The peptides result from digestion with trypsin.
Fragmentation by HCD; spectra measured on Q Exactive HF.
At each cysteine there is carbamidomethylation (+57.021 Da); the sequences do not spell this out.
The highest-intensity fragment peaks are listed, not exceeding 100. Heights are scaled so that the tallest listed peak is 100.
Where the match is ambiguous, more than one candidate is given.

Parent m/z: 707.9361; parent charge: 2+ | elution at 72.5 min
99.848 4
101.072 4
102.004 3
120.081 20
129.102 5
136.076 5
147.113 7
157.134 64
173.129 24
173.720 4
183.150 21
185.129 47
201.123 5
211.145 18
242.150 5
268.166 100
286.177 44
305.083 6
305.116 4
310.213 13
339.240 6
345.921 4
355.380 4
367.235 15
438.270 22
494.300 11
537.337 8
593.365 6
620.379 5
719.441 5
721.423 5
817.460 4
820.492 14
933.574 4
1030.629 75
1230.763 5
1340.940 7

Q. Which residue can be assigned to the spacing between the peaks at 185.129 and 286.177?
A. With a residue mass of 101.048, threonine (T) matches the gap of 101.048.

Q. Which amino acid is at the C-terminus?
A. Lysine, K.

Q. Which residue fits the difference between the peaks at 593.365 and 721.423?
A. Measured gap 128.058 versus residue mass 128.059: a match to glutamine (Q).

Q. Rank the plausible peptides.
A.
#1 AITVPLVQVSLFK - 99%

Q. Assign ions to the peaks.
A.
m/z 101.072: imm(Q)
m/z 120.081: imm(F)
m/z 129.102: y1-H2O+
m/z 147.113: y1+
m/z 157.134: a2+
m/z 173.129: int TV-CO
m/z 183.150: int PL-CO
m/z 185.129: b2+
m/z 201.123: int TV
m/z 211.145: int PL
m/z 268.166: b3-H2O+
m/z 286.177: b3+
m/z 310.213: int VPL
m/z 367.235: b4-H2O+
m/z 438.270: int PLVQ
m/z 494.300: y4+
m/z 537.337: int PLVQV
m/z 593.365: y5+
m/z 721.423: y6+
m/z 820.492: y7+
m/z 933.574: y8+
m/z 1030.629: y9+

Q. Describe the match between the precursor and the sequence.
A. The calculated m/z equals 707.9370; accordingly, the error equals -1.3 ppm.

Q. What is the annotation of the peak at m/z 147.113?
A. m/z 147.113 corresponds to y1+, i.e. the last residue (K), charge 1+.